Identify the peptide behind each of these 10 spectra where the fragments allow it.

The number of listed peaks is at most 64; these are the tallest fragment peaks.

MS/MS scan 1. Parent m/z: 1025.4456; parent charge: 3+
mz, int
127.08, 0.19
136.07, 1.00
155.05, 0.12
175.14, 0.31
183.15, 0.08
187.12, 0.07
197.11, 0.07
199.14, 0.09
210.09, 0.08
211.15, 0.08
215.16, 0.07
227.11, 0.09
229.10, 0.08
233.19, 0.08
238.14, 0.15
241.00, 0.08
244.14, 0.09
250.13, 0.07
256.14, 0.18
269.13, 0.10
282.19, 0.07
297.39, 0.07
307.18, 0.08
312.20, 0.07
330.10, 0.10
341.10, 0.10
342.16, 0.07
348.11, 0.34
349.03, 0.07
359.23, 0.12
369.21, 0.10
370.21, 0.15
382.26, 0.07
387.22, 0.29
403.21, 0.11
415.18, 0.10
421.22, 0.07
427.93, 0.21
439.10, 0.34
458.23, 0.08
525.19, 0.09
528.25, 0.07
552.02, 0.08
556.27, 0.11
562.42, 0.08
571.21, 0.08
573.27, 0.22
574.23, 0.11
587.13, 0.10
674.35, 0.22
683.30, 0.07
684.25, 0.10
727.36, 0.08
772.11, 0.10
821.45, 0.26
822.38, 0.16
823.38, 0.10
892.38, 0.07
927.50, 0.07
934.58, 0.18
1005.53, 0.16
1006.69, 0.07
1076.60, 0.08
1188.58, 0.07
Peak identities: no ion series assigned
Peptide call: no confident match
Precursor neutral mass: 3073.315 Da

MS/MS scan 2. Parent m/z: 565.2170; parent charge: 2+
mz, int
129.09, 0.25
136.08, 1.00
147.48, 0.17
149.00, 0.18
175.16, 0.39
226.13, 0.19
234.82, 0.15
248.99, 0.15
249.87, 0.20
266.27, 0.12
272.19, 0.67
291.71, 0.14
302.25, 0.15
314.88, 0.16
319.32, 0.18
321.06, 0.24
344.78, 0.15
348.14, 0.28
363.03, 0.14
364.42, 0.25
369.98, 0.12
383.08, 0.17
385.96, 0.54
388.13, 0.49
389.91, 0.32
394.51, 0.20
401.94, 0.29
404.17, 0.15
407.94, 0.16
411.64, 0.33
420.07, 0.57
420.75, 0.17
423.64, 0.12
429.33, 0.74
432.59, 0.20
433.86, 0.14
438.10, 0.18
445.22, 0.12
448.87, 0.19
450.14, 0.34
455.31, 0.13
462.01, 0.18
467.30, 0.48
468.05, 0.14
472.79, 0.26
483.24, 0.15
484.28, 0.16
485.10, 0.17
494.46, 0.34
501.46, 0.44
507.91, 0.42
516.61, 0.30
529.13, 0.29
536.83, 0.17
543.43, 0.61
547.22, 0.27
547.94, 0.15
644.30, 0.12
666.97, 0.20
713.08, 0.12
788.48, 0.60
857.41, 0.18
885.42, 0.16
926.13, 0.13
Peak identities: 319.32 is y3, 543.43 is y5, 272.19 is y5++, 644.30 is y6, 788.48 is y8, 302.25 is y3-NH3, 388.13 is b5-H3PO4, 385.96 is b9-H3PO4++, 175.16 is y1 or b2, 429.33 is b10-H3PO4++ or y9-H3PO4++, 857.41 is b10-H3PO4 or y9-H3PO4, 516.61 is parent-H3PO4++
Peptide call: SSS(ph)GSTHSGSR (outside chance) / SS(ph)SGSTHSGSR (outside chance) / S(ph)SSGSTHSGSR (outside chance) / SSSGS(ph)THSGSR (outside chance)
These differ only in where the modification sits.
Precursor neutral mass: 1128.419 Da

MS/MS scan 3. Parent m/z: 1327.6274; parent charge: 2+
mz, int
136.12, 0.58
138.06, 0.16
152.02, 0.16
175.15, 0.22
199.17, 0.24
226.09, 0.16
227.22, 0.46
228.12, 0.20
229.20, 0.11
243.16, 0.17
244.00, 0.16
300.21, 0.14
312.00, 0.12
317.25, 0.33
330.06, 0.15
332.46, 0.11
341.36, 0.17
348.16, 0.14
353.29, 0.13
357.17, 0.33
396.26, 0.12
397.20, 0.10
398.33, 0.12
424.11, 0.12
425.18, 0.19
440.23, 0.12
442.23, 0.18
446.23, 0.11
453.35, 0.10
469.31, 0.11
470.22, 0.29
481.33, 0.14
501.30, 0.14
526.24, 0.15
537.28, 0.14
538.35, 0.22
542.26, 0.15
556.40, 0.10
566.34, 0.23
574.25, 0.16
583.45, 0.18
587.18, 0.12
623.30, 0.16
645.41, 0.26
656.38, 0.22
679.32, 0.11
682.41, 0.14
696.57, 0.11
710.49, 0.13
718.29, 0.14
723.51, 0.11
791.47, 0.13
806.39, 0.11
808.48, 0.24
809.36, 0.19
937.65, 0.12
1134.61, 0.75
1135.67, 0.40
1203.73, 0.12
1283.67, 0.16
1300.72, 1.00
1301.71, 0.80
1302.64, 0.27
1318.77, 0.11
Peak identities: no ion series assigned
Peptide call: none found
Precursor neutral mass: 2653.240 Da

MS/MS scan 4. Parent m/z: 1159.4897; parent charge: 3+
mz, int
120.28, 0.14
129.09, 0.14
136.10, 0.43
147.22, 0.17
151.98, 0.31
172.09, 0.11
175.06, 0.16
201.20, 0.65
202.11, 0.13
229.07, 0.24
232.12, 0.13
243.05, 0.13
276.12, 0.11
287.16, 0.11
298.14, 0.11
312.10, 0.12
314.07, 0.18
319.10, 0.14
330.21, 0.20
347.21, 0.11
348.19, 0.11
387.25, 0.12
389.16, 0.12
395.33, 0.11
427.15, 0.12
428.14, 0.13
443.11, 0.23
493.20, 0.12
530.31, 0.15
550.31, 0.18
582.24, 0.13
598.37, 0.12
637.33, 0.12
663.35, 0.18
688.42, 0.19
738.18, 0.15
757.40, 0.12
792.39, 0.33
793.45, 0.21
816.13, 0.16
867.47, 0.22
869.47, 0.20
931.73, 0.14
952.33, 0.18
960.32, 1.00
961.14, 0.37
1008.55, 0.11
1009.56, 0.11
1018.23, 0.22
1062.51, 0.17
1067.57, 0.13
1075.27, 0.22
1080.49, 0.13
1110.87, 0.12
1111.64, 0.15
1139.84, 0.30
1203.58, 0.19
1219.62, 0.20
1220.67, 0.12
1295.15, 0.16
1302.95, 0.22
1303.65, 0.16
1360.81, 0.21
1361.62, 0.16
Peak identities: 175.06 is y1, 232.12 is y2, 319.10 is y3, 493.20 is y5, 550.31 is y6, 663.35 is y7, 792.39 is y8, 1219.62 is y12, 688.42 is y13++, 931.73 is y17++, 960.32 is y18++, 1203.58 is y22++, 229.07 is b2, 389.16 is y4-NH3, 757.40 is b7-H2O, 1080.49 is b19-H3PO4++, 201.20 is a2, 793.45 is y8 13C, 1220.67 is y12 13C
Peptide call: DLFNGLDS(ph)EEENDGEEEVRPSKDEIGSSSGR (secure)
Theoretical neutral mass: 3475.4536 Da; Precursor neutral mass: 3475.447 Da

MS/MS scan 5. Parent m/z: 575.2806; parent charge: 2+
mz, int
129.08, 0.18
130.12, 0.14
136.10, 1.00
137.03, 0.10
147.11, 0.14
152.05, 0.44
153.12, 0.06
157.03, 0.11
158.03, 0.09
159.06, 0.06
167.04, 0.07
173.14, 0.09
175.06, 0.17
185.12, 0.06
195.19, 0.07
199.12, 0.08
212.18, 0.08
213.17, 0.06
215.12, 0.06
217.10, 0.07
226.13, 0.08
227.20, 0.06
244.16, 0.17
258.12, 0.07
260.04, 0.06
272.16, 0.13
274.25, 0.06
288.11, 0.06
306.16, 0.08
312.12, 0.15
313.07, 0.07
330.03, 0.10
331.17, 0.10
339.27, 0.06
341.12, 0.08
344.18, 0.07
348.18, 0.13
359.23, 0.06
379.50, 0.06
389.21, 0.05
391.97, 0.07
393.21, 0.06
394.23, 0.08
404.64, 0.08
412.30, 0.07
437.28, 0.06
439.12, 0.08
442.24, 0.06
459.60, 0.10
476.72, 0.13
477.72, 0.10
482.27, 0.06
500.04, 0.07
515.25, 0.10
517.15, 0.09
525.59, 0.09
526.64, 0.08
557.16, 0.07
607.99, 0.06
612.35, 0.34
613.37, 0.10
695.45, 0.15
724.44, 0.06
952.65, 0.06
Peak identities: 147.11 is y1, 331.17 is y3, 515.25 is y5, 258.12 is y5++, 612.35 is y6, 157.03 is b2, 695.45 is y7-H3PO4, 348.18 is y7-H3PO4++, 476.72 is y10-H3PO4++, 339.27 is b4-H2O, 129.08 is a2 or y1-H2O, 226.13 is b3-H2O or y2-H2O, 244.16 is b3 or y2, 613.37 is y6 13C
Peptide call: VGSLT(ph)PPSSPK (probable)
Theoretical neutral mass: 1148.5479 Da; Precursor neutral mass: 1148.547 Da

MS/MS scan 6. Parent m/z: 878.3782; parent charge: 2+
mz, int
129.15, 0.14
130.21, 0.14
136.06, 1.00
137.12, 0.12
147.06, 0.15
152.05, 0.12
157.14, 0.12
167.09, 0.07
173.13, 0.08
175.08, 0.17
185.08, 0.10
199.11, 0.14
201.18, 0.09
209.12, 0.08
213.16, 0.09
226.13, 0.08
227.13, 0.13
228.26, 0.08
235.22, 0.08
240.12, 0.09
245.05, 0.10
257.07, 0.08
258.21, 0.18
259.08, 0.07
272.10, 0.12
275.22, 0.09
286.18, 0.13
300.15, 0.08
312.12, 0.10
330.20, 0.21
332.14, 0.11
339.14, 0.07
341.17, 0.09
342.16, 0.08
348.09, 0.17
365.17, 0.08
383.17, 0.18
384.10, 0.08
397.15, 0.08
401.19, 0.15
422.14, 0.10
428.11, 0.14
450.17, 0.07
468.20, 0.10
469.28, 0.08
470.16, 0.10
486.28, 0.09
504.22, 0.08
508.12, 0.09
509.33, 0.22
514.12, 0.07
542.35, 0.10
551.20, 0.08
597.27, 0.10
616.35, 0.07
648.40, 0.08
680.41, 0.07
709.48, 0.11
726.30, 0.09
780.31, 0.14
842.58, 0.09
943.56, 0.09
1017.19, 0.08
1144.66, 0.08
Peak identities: 147.06 is y1, 275.22 is y2, 422.14 is y3, 509.33 is y4, 709.48 is y6, 780.31 is y7, 943.56 is y8, 1144.66 is y10, 129.15 is y1-H2O, 257.07 is y2-H2O, 258.21 is y2-NH3, 157.14 is b2-H3PO4, 286.18 is b3-H3PO4, 401.19 is b4-H3PO4, 514.12 is b5-H3PO4, 227.13 is a2, 136.06 is imm. Y
Peptide call: SS(ph)EDLSNYASISFQK (uncertain) / S(ph)SEDLSNYASISFQK (uncertain) / SSEDLS(ph)NYASISFQK (outside chance)
These differ only in where the modification sits.
Precursor neutral mass: 1754.742 Da

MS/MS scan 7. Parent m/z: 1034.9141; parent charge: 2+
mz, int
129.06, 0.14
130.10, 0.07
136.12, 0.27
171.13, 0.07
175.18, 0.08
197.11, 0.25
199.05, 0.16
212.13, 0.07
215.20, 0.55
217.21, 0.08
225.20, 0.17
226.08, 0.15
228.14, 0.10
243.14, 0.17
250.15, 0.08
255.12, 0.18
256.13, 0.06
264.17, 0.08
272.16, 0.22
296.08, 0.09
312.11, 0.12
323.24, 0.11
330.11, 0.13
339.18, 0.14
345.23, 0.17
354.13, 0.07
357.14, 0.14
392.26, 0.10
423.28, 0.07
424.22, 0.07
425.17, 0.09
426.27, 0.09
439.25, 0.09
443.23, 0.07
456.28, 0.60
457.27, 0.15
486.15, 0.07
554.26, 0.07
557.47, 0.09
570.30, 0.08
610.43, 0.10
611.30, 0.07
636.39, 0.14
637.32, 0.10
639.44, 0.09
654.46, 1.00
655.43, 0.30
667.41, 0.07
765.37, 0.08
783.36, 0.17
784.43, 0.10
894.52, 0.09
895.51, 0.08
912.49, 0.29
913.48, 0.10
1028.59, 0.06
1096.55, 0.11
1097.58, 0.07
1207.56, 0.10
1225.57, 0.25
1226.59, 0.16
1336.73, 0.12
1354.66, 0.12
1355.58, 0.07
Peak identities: 175.18 is y1, 272.16 is y2, 456.28 is y4, 557.47 is y5, 654.46 is y6, 783.36 is y7, 912.49 is y8, 243.14 is b2, 255.12 is y2-NH3, 439.25 is y4-NH3, 636.39 is y6-H2O, 765.37 is y7-H2O, 894.52 is y8-H2O, 1096.55 is y10-H3PO4, 1225.57 is y11-H3PO4, 1354.66 is y12-H3PO4, 225.20 is b2-H2O, 354.13 is b3-H2O, 215.20 is a2, 457.27 is y4 13C, 655.43 is y6 13C, 784.43 is y7 13C, 913.48 is y8 13C, 1097.58 is y10-H3PO4 13C, 1226.59 is y11-H3PO4 13C, 1355.58 is y12-H3PO4 13C
Peptide call: ELESGTEES(ph)DEEPTPSPR (probable) / ELESGT(ph)EESDEEPTPSPR (outside chance) / ELES(ph)GTEESDEEPTPSPR (outside chance)
These differ only in where the modification sits.
Theoretical neutral mass: 2067.8158 Da; Precursor neutral mass: 2067.814 Da

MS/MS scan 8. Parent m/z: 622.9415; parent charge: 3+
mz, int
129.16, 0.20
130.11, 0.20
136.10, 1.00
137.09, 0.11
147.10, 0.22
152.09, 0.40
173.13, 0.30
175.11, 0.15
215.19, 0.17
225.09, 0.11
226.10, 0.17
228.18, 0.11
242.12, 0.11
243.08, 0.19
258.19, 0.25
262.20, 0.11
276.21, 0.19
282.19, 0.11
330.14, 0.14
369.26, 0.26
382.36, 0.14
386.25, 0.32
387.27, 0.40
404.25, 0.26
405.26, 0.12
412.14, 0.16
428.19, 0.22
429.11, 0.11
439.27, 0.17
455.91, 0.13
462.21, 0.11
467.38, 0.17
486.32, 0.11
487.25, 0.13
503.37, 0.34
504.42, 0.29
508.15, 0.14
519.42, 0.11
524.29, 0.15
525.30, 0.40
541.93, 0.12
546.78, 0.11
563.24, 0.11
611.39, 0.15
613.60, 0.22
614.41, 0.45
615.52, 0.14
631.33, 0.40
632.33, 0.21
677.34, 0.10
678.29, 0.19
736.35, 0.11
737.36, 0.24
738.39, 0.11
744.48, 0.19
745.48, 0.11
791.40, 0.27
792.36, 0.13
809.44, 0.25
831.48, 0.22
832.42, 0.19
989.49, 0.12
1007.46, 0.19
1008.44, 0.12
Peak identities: 147.10 is y1, 276.21 is y2, 404.25 is y3, 503.37 is y4, 631.33 is y5, 744.48 is y6, 831.48 is y7, 243.08 is b2, 330.14 is b3, 467.38 is b4, 524.29 is b5, 611.39 is b6, 129.16 is y1-H2O, 130.11 is y1-NH3, 258.19 is y2-H2O, 386.25 is y3-H2O, 486.32 is y4-NH3, 215.19 is a2, 439.27 is a4, 632.33 is y5 13C, 745.48 is y6 13C
Peptide call: LESHGSS(ph)EESLQVQEK (favoured) / LESHGS(ph)SEESLQVQEK (outside chance)
These differ only in where the modification sits.
Precursor neutral mass: 1865.803 Da

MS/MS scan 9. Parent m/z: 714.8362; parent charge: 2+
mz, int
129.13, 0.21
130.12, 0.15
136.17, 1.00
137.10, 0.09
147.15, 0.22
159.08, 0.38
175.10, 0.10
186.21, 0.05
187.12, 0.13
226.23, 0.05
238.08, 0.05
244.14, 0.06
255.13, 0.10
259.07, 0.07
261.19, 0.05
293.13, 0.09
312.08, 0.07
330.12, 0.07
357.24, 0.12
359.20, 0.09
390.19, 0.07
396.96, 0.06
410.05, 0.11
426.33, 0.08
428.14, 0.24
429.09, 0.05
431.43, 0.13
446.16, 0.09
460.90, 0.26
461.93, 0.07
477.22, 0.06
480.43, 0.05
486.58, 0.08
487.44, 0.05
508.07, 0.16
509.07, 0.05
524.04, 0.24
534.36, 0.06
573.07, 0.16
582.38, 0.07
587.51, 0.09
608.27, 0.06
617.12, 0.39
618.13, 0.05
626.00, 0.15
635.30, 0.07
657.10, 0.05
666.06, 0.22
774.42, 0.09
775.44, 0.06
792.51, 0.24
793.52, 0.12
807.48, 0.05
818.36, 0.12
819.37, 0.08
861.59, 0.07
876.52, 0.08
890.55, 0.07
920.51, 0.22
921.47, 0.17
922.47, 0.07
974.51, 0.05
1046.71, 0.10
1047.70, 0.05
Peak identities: 147.15 is y1, 357.24 is y3, 890.55 is y7, 187.12 is b2, 244.14 is b3, 129.13 is y1-H2O, 426.33 is y4-H3PO4, 582.38 is y5-H3PO4, 792.51 is y7-H3PO4, 480.43 is y8-H3PO4++, 226.23 is b3-H2O, 807.48 is b8-H3PO4, 974.51 is b9-H3PO4, 159.08 is a2, 608.27 is a6, 666.06 is parent-H3PO4++
Peptide call: SVGQS(ph)PLRS(ph)PLK (secure)
Theoretical neutral mass: 1427.6575 Da; Precursor neutral mass: 1427.658 Da

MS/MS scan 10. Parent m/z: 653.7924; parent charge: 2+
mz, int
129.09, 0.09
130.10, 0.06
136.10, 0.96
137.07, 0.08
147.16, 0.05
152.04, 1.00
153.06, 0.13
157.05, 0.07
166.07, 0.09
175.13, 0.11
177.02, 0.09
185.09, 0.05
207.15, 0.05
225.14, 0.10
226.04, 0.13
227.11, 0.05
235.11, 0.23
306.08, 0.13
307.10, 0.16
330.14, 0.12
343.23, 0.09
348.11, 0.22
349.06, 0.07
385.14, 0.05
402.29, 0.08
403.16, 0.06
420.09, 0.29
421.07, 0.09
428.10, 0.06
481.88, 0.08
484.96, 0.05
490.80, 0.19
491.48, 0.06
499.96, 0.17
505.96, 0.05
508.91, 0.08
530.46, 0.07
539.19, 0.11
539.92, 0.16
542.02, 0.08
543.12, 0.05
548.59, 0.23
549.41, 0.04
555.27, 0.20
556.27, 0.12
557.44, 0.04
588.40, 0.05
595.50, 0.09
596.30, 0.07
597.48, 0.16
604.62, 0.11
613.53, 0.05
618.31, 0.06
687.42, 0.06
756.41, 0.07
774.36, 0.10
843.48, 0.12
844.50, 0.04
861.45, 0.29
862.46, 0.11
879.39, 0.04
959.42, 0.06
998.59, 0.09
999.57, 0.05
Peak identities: 175.13 is y1, 402.29 is y3, 618.31 is y5, 959.42 is y8, 597.48 is y10++, 348.11 is b3, 157.05 is y1-H2O, 385.14 is y3-NH3, 687.42 is y6-H3PO4, 774.36 is y7-H3PO4, 861.45 is y8-H3PO4, 998.59 is y9-H3PO4, 499.96 is y9-H3PO4++, 330.14 is b3-H2O, 548.59 is y9++ or y10-H3PO4++, 862.46 is y8-H3PO4 13C, 999.57 is y9-H3PO4 13C
Peptide call: IPHSSS(ph)SENIR (uncertain) / IPHSS(ph)SSENIR (outside chance) / IPHS(ph)SSSENIR (outside chance) / IPHSSSS(ph)ENIR (outside chance)
These differ only in where the modification sits.
Precursor neutral mass: 1305.570 Da

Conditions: The sample comes from Mus musculus. Measured on Orbitrap Fusion Lumos. Fragment masses are of low resolution, good to about 0.5 m/z.